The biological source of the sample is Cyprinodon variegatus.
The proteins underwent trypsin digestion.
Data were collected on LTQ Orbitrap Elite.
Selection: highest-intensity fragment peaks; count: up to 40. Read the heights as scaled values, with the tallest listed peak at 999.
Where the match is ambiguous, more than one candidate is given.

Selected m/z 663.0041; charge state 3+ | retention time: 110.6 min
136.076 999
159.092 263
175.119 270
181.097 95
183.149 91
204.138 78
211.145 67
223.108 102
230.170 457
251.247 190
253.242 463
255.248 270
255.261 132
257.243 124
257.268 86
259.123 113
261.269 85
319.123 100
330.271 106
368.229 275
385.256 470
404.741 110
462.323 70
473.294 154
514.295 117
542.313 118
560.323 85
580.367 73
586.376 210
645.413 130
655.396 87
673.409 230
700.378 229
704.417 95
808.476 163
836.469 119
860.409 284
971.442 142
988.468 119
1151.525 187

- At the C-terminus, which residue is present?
  Arginine, i.e. R.

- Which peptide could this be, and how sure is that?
  * LDK[+229.1629]SYYQC[+57.0215]WEPLR (high, 99%)

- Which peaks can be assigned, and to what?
  Imm-Y = 136.076 | Imm-W = 159.092 | y1 = 175.119 | internal PL-CO = 183.149 | internal PL = 211.145 | intact tag = 230.170 | y3-NH3 = 368.229 | y3 = 385.256 | internal DK[+229.1629] = 473.294 | y4 = 514.295 | internal DK[+229.1629]S-H2O = 542.313 | internal DK[+229.1629]S = 560.323 | b3 = 586.376 | a4 = 645.413 | b4-H2O = 655.396 | b4 = 673.409 | y5 = 700.378 | a5 = 808.476 | b5 = 836.469 | y6 = 860.409 | y7-NH3 = 971.442 | y7 = 988.468 | y8 = 1151.525

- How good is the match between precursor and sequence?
  m/z (calc) = 663.0030; error = +1.6 ppm.

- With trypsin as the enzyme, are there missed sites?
  Yes, 1; the enzyme did not cut after K3.

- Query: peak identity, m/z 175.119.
  m/z 175.119 is labelled y1, which refers to the last residue (R), charge 1+.

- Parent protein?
  Homogentisate 1,2-dioxygenase (A0A3Q2CKA6), residues 419 to 431.